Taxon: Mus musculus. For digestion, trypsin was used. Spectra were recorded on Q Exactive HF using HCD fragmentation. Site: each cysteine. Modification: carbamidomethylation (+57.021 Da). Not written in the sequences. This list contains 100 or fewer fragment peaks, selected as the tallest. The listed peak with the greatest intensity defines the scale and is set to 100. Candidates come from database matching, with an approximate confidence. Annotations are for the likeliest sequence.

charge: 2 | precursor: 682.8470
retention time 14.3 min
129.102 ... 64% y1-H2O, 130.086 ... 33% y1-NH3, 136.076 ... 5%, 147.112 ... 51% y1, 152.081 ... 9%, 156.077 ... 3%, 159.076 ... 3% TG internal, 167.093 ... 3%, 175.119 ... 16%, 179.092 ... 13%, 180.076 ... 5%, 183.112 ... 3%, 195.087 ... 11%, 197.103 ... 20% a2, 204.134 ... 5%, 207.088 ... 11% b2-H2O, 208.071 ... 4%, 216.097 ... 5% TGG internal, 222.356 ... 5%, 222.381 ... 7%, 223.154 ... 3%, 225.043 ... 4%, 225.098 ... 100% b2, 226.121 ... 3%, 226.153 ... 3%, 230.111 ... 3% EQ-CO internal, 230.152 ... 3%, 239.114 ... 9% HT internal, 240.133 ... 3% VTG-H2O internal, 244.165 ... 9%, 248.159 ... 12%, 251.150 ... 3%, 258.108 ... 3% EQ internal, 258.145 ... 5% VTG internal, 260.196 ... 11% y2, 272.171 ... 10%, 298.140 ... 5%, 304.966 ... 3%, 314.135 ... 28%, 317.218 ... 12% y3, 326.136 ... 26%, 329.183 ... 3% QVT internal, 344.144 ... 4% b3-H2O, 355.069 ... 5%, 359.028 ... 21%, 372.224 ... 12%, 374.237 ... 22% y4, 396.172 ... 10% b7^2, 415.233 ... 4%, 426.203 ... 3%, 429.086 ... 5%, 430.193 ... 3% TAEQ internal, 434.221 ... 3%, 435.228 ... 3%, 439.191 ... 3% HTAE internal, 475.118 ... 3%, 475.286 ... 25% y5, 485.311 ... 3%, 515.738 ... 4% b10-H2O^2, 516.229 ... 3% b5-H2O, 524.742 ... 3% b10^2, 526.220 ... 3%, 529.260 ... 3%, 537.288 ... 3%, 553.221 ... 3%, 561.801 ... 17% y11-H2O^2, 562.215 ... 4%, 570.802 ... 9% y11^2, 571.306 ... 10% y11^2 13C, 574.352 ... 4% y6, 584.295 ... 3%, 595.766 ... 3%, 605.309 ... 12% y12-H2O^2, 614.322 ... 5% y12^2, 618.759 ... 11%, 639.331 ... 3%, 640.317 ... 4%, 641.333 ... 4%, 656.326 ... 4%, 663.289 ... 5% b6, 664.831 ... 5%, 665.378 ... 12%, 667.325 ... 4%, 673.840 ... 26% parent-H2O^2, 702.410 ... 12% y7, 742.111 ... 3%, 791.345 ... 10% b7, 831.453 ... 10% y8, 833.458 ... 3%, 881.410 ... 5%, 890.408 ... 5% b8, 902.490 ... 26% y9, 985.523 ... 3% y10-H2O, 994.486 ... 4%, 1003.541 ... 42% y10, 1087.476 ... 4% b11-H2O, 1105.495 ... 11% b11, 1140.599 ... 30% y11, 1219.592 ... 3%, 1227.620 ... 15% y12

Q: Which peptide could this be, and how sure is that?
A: HSHTAEQVTGGIK, very strong

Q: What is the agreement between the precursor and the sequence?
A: The expected m/z is 682.8495, making the error -3.6 ppm.

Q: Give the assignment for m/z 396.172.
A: The annotation at m/z 396.172 is b7^2, which stands for the first 7 residues (HSHTAEQ), charge 2+.

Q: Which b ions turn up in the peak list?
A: b2, b6, b7, b8, b10 and b11.